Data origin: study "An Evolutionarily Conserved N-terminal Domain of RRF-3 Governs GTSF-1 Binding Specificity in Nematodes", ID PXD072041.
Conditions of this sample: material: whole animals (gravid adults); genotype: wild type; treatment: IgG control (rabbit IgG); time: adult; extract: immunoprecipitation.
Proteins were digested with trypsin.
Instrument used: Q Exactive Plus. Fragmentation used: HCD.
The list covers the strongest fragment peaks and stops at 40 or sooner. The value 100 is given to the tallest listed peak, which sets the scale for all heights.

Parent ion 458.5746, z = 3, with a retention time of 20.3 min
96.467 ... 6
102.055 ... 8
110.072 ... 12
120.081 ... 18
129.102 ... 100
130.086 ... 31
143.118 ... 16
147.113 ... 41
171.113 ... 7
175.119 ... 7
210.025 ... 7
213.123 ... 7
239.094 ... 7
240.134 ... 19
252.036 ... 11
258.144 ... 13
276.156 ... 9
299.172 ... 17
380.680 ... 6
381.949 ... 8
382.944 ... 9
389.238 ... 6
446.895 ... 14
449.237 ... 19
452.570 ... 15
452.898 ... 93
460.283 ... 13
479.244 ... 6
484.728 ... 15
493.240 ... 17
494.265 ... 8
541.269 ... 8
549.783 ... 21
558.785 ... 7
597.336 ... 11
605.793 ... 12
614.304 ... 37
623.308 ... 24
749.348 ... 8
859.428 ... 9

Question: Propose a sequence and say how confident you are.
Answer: {"KEEKFDHAIEK": "confident"}

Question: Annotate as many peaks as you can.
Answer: 102.06 is immonium E, 110.07 is immonium H, 120.08 is immonium F, 129.10 is y1-H2O, 130.09 is y1-NH3, 147.11 is y1, 240.13 is b2-H2O, 258.14 is b2, 276.16 is y2, 299.17 is y5++, 380.68 is b6-NH3++, 389.24 is y3, 452.57 is p-H2O+++, 452.90 is p-NH3+++, 484.73 is b8-NH3++, 493.24 is b8++, 494.27 is y8++, 541.27 is b9-NH3++, 549.78 is b9++, 558.79 is y9++, 597.34 is y5, 605.79 is b10-NH3++, 614.30 is b10++, 623.31 is y10++, 859.43 is y7

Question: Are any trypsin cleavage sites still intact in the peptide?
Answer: 2 (after K1 and K4).

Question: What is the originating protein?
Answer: Uncharacterized protein (WBGene00094952, A0A2A6BJL2, Pristionchus pacificus), residues 1133 to 1143 (not unique: other genes encoding it, 1).

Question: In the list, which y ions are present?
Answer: y1, y2, y3, y5, y7, y8, y9 and y10.